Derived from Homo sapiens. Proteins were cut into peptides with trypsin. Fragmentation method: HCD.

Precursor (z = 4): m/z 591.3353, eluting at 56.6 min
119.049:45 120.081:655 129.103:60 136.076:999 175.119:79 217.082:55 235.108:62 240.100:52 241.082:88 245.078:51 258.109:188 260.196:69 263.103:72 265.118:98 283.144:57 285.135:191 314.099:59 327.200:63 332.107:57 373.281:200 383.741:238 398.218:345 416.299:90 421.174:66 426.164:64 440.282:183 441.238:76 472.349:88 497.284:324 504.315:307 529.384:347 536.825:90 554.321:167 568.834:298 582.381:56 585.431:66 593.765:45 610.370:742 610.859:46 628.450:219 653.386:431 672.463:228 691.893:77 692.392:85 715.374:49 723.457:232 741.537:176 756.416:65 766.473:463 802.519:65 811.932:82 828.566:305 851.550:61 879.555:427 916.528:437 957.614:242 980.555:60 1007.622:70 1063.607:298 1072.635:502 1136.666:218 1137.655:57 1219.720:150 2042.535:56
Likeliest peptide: RFHLVLLQEYFDESLVLLK
Reliability: 99%
Modified residues: none
Chemical formula: C113H176N26O29
Monoisotopic mass: 2361.3097 Da
Precursor mass error: +1.0 ppm
From protein: Galactosylceramide sulfotransferase (GAL3ST1, Q99999)
Protein positions: 245-263
Order not fixed by the main ion series: R1-H3, D12-E13, L18-K19
Peak identities: imm(F) at 120.081; y1-H2O at 129.103; imm(Y) at 136.076; internal ES at 217.082; internal FD-CO at 235.108; internal QE-H2O at 240.100; internal DE at 245.078; internal QE at 258.109; y2 at 260.196; internal FD at 263.103; internal FH at 285.135; internal DES-H2O at 314.099; b5++ at 327.200; internal DES at 332.107; y3 at 373.281; b6++ at 383.741; internal FHL at 398.218; internal QEY at 421.174; internal YFD at 426.164; b7++ at 440.282; b3 at 441.238; y4 at 472.349; internal FHLV at 497.284; b8++ at 504.315; b4 at 554.321; b9++ at 568.834; y5 at 585.431; b5 at 653.386; y6 at 672.463; b11-NH3++ at 715.374; b6 at 766.473; b7 at 879.555; y8 at 916.528; b8 at 1007.622; y9 at 1063.607; b9 at 1136.666